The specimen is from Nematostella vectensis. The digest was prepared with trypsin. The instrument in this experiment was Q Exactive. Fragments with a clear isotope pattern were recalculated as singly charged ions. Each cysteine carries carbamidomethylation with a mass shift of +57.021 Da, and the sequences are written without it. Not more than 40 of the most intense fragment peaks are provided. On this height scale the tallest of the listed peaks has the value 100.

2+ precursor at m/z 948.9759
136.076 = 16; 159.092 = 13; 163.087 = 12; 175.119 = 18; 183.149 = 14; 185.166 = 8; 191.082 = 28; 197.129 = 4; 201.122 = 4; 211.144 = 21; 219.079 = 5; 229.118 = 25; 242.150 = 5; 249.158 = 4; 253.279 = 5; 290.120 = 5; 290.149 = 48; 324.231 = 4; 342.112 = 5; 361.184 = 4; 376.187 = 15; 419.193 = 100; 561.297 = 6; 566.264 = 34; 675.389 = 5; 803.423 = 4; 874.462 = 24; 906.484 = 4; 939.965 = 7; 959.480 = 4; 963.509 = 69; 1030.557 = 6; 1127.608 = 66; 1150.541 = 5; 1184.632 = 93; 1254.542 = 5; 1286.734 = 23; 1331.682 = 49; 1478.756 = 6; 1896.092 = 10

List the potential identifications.
[Carbamyl]-FVEFFGPGVAELSIADR (0.90)

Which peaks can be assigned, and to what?
163.087 a1; 175.119 y1; 191.082 b1; 201.122 int(LS); 229.118 int(VE); 290.149 b2; 361.184 y3; 376.187 int(VEF); 419.193 b3; 561.297 y5; 566.264 b4; 803.423 y7; 874.462 y8; 939.965 p-18^2; 1030.557 y10; 1127.608 y11; 1184.632 y12; 1331.682 y13; 1478.756 y14